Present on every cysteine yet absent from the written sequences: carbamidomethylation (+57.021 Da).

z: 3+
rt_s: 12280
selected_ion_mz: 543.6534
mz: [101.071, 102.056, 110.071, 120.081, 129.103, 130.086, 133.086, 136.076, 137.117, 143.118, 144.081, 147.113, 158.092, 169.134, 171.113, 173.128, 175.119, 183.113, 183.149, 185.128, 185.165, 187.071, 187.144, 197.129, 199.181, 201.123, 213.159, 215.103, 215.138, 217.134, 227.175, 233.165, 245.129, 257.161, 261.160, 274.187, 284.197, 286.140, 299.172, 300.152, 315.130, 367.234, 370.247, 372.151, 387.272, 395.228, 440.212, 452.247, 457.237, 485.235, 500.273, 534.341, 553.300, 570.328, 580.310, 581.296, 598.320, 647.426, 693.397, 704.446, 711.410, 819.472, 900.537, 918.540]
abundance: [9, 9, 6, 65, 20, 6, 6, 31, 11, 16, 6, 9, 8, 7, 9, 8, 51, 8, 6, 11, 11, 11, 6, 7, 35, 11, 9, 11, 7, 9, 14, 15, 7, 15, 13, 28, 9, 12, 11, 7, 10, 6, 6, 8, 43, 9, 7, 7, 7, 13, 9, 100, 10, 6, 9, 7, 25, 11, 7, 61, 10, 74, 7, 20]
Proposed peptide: LIGQ[Deamidated]QGLVDGLFLVR (moderate); LIGQQ[Deamidated]GLVDGLFLVR (very weak)
The site of the modification is ambiguous.
Protein match: Growth factor receptor-bound protein 7 (GRB7, Q14451); Protein positions: 444-458; Organism: Homo sapiens; Precursor neutral mass: 1627.938 Da
Assigned peaks, taking the likeliest candidate: 175.119 y1 | 274.187 y2 | 387.272 y3 | 534.341 y4 | 647.426 y5 | 704.446 y6 | 819.472 y7 | 918.540 y8 | 227.175 b2 | 284.197 b3 | 598.320 b6 | 711.410 b7 | 158.092 y1-NH3 | 257.161 y2-NH3 | 370.247 y3-NH3 | 900.537 y8-H2O | 395.228 b4-H2O | 580.310 b6-H2O | 581.296 b6-NH3 | 693.397 b7-H2O | 199.181 a2 | 570.328 a6 | 143.118 int(IG-CO) | 171.113 int(IG) | 185.165 int(LV-CO) | 187.071 int(GQ[Deamidated]) | 213.159 int(LV) | 215.103 int(VD) | 233.165 int(LF-CO) | 261.160 int(LF) | 286.140 int(DGL) | 299.172 int(QGL) | 315.130 int(GQ[Deamidated]Q) | 372.151 int(GQ[Deamidated]QG) | 101.071 imm(Q) | 120.081 imm(F)

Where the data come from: Biological source: Homo sapiens. Conditions of this sample: material: breast tumour tissue (FFPE) spiked with super-SILAC mix. The protease here was trypsin. Fragmentation method: HCD.